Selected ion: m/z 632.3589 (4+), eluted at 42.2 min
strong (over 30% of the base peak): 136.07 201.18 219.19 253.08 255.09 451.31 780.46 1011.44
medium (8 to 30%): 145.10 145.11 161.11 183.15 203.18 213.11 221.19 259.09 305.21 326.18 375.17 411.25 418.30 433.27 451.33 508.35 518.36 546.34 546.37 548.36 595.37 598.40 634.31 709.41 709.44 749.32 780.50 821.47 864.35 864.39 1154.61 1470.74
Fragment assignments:
- 451.31: y(1)
- 508.35: y(2)
- 595.37: y(3)
- 821.47: y(5)
- 433.27: b(1)
- 709.41: b(3)
- 780.46: b(4)
- 1154.61: b(7)
- 518.36: a(2)
- 305.21: tag ion
Putative IDs:
1) [+304.2054]-QLYAPYNILPLDPESGK[+304.2054], 99%
Modified residues: an iTRAQ 8-plex tag on the N-terminus and an iTRAQ 8-plex tag on K17
Precursor mass error: +2.9 ppm
Share of listed intensity explained: 27%
Neutral mass: 2525.406 Da
Stretches of unproven order: L2-Y3, P5-N7, I8-D12, P13-E14

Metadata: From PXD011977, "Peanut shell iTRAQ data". The sample comes from Arachis hypogaea. Recorded for this sample: run type: fraction series; material: shell; extract: high-pH reversed-phase peptide fraction; itraq channels: mixed treatment conditions. Protease: trypsin. Instrument = TripleTOF 5600.